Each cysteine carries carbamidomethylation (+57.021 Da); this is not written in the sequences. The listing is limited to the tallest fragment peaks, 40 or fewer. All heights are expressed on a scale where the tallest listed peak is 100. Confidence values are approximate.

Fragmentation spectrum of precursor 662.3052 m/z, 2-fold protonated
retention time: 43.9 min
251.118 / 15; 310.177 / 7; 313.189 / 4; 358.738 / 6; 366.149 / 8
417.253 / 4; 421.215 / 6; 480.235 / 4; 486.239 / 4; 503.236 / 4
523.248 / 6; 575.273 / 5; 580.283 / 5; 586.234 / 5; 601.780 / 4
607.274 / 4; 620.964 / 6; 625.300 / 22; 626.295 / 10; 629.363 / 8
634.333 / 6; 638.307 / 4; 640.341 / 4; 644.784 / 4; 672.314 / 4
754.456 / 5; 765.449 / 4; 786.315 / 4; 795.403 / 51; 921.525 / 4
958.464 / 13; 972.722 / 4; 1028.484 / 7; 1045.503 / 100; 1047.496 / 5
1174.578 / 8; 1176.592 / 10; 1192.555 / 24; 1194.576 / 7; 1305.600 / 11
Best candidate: MFSYGIWEYK
Reliability: confident, 99%
Precursor error: -3.5 ppm | Intensity explained: 65% | Measured neutral mass: 1322.596 Da | Residues whose order the peaks leave open: W7-E8, Y9-K10
Annotation: [(310.18, "y2"), (625.30, "y4"), (795.40, "y6"), (958.46, "y7"), (1045.50, "y8"), (523.25, "y8(2+)"), (1192.56, "y9"), (366.15, "b3"), (586.23, "b5"), (421.22, "y3-H2O"), (1028.48, "y8-NH3"), (251.12, "a2"), (486.24, "internal GIWE")]

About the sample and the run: Taxon: Flavobacterium johnsoniae. Membranes pelleted by ultracentrifugation, inner membrane solubilized with N-lauroylsarcosine; FASP trypsin digestion; nanoElute2 60 min gradient, C18 25 cm column; timsTOF Pro PASEF; PEAKS label-free quantification. The sample was digested using trypsin. Instrument = timsTOF Pro.